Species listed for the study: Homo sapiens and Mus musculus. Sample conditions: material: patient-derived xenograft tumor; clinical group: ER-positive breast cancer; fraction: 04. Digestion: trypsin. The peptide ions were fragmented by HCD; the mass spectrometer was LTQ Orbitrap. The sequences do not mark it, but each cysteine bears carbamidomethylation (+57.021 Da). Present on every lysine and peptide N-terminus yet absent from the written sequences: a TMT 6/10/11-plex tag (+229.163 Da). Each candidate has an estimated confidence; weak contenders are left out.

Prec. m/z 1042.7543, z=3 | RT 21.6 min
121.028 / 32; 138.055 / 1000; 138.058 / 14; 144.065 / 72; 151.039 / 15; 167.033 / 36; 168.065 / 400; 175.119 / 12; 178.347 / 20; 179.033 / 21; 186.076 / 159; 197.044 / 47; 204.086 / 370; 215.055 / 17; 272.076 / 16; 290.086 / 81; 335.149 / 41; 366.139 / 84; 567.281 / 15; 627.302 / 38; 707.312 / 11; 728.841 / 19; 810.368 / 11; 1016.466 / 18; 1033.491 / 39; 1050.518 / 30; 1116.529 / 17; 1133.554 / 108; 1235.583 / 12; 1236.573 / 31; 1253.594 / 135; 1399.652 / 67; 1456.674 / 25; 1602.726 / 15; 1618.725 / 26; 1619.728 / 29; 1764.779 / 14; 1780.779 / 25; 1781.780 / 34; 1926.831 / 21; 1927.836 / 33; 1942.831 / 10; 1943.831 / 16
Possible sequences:
1. NATAECR carrying about 2076 Da of N-glycan of unsettled composition - 90%
Observed mass: 3125.241 Da
Ions assigned:
121.028 / 32 (unassigned); 138.055 / 1000 (ox HexNAc fragment); 138.058 / 14 (unassigned); 144.065 / 72 (ox HexNAc fragment); 151.039 / 15 (unassigned); 167.033 / 36 (unassigned); 168.065 / 400 (ox HexNAc-2H2O); 175.119 / 12 (y1); 178.347 / 20 (unassigned); 179.033 / 21 (unassigned); 186.076 / 159 (ox HexNAc-H2O); 197.044 / 47 (unassigned); 204.086 / 370 (ox HexNAc); 215.055 / 17 (unassigned); 272.076 / 16 (unassigned); 290.086 / 81 (unassigned); 335.149 / 41 (y2); 366.139 / 84 (ox HexHexNAc); 567.281 / 15 (unassigned); 627.302 / 38 (Y1^2); 707.312 / 11 (y6); 728.841 / 19 (Y2^2); 810.368 / 11 (unassigned); 1016.466 / 18 (unassigned); 1033.491 / 39 (unassigned); 1050.518 / 30 (Y0); 1116.529 / 17 (unassigned); 1133.554 / 108 (unassigned); 1235.583 / 12 (unassigned); 1236.573 / 31 (unassigned); 1253.594 / 135 (Y1); 1399.652 / 67 (unassigned); 1456.674 / 25 (Y2); 1602.726 / 15 (unassigned); 1618.725 / 26 (Y3); 1619.728 / 29 (Y3 13C); 1764.779 / 14 (unassigned); 1780.779 / 25 (Y4); 1781.780 / 34 (Y4 13C); 1926.831 / 21 (unassigned); 1927.836 / 33 (unassigned); 1942.831 / 10 (Y5); 1943.831 / 16 (Y5 13C)